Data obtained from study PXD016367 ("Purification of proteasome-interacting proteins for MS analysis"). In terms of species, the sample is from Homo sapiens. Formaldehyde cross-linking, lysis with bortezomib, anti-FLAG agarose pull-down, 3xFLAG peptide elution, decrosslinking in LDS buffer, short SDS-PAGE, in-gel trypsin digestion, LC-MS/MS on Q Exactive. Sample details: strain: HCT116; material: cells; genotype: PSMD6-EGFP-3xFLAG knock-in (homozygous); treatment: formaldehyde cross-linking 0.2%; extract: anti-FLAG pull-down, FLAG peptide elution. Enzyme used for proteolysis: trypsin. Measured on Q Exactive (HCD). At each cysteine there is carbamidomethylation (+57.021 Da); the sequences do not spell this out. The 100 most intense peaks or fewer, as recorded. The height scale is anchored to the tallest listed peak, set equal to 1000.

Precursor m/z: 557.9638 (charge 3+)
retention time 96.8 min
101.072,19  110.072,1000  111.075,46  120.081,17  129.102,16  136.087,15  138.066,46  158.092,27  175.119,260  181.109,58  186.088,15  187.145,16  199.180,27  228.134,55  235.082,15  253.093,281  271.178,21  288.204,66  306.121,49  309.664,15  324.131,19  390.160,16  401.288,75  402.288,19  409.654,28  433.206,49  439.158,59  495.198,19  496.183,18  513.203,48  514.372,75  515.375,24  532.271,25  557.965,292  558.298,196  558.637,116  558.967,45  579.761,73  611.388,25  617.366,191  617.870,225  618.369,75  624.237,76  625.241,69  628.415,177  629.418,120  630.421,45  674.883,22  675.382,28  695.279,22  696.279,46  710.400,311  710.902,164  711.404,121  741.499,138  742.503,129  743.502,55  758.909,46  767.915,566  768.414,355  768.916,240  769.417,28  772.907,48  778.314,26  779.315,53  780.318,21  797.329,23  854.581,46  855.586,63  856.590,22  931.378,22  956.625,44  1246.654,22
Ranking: not identified
Precursor neutral mass: 1670.870 Da